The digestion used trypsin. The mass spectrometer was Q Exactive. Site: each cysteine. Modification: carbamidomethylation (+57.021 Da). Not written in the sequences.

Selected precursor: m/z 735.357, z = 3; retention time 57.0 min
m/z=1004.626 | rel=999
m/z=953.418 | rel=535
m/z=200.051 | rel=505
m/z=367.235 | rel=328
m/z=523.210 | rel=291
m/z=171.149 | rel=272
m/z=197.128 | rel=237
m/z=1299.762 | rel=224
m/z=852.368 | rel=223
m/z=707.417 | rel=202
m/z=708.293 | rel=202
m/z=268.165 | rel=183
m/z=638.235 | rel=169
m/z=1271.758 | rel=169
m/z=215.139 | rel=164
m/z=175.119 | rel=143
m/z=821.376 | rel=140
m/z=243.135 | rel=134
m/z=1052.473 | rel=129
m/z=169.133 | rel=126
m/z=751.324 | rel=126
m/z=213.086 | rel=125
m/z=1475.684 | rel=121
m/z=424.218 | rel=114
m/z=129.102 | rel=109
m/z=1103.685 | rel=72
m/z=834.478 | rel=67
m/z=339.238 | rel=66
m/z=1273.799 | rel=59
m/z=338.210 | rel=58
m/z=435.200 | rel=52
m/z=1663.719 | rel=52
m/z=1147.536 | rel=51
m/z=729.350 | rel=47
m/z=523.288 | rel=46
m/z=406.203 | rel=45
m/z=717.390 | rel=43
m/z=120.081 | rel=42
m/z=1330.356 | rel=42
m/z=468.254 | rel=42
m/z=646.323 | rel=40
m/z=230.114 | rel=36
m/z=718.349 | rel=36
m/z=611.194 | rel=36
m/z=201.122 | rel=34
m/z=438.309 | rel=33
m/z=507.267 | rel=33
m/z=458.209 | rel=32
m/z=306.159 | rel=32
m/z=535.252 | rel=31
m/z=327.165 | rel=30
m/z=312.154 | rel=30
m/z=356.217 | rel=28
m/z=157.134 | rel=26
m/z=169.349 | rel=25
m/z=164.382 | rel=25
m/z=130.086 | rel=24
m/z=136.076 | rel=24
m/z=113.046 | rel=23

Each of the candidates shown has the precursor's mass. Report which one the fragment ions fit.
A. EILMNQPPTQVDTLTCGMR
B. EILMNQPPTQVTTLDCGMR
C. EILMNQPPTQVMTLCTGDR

B = EILMNQPPTQVTTLDCGMR.

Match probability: 99%
Labelled peaks: 175.12 = y1 | 215.14 = a2 | 243.14 = b2 | 306.16 = y2 | 327.17 = PTQ internal | 338.21 = b3-H2O | 356.22 = b3 | 424.22 = QPPT internal | 523.21 = y4 | 523.29 = PPTQV internal | 638.24 = y5 | 729.35 = b6 | 751.32 = y6 | 852.37 = y7 | 953.42 = y8 | 1052.47 = y9 | 1475.68 = y13